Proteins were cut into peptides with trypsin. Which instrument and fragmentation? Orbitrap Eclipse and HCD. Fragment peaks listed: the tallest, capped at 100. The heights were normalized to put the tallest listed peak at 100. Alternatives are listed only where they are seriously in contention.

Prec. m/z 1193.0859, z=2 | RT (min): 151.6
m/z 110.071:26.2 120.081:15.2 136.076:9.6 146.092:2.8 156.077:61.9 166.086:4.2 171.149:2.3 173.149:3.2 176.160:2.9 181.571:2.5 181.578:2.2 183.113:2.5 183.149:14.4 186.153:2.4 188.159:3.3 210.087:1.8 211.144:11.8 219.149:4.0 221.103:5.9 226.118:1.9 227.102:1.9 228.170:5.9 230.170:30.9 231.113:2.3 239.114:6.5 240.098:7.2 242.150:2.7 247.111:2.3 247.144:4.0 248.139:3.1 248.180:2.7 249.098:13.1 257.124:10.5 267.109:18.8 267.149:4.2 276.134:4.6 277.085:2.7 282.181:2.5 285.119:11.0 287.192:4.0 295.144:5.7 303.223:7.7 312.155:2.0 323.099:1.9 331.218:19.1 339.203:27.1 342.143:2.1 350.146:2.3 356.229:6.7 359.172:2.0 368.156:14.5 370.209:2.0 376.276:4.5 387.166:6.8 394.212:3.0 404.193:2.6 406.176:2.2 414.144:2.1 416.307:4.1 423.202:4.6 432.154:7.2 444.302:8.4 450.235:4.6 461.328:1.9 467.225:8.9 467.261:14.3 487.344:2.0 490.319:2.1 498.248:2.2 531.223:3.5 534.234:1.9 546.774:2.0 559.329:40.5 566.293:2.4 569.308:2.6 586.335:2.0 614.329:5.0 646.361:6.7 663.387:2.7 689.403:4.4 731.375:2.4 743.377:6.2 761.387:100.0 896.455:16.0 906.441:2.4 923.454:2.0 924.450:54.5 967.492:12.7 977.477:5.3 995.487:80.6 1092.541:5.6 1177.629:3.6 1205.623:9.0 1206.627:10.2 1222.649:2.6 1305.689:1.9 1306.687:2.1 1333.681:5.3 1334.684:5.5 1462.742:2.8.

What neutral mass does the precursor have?
2384.157 Da, calculated as (m/z − 1.00728) × 2.

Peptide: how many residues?
A total of 18 residues.

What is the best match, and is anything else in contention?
{"[TMT6plex]-TLDSDYAPLQQFFVVM[Oxidation]EH": "99%"}

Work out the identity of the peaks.
110.071 -> immonium H, 120.081 -> immonium F, 136.076 -> immonium Y, 156.077 -> y1, 183.149 -> internal PL-CO, 211.144 -> internal PL, 219.149 -> internal FV-CO, 230.170 -> cleaved tag, 242.150 -> internal LQ, 247.111 -> internal VM[Oxidation], 247.144 -> internal FV, 248.139 -> internal QF-CO, 257.124 -> internal QQ, 267.109 -> y2-H2O, 267.149 -> internal FF-CO, 276.134 -> internal QF, 277.085 -> internal M[Oxidation]E, 282.181 -> internal APL, 285.119 -> y2, 295.144 -> internal FF, 303.223 -> a1, 331.218 -> b1, 339.203 -> internal PLQ, 368.156 -> y3-CH4SO, 370.209 -> internal LQQ, 394.212 -> internal FFV, 404.193 -> internal QQF, 414.144 -> y3-H2O, 416.307 -> a2, 423.202 -> internal QFF, 432.154 -> y3, 444.302 -> b2, 467.225 -> y4-CH4SO, 467.261 -> internal PLQQ, 531.223 -> y4, 559.329 -> b3, 566.293 -> y5-CH4SO, 614.329 -> internal PLQQF, 646.361 -> b4, 743.377 -> b5-H2O, 761.387 -> b5, 896.455 -> a6, 906.441 -> b6-H2O, 924.450 -> b6, 967.492 -> a7, 977.477 -> b7-H2O, 995.487 -> b7, 1092.541 -> b8, 1177.629 -> a9, 1205.623 -> b9, 1206.627 -> b9 M+1, 1305.689 -> a10, 1306.687 -> a10 M+1, 1333.681 -> b10, 1334.684 -> b10 M+1